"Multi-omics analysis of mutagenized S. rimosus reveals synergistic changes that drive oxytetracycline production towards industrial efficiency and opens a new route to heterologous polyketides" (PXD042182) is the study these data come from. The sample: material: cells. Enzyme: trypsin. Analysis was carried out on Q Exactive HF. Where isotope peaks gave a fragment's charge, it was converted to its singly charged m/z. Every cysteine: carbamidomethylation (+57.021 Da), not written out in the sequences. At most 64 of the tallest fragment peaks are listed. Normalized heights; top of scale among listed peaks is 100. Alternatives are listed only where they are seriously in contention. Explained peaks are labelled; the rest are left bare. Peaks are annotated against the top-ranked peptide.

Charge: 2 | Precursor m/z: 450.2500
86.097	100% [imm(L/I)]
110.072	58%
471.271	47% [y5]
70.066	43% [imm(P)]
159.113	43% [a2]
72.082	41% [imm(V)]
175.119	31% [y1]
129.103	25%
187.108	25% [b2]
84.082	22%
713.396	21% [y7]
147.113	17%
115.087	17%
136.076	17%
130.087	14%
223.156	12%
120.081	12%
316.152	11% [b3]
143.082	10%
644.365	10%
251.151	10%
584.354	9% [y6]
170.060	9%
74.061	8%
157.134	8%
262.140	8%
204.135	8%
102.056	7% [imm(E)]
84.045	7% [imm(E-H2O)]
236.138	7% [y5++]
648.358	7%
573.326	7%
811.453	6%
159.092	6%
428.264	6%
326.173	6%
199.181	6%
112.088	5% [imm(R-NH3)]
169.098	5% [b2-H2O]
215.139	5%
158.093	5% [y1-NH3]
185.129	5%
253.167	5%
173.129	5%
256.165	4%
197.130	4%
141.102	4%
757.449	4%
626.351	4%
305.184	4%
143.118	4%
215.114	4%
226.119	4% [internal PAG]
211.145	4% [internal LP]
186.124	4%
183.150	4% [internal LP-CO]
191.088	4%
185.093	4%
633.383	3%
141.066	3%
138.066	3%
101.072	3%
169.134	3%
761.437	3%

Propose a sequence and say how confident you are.
- SVELPAGAR: very likely

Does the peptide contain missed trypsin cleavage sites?
Zero missed sites.

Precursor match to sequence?
Error in ppm: -2.0 (calculated m/z 450.2509).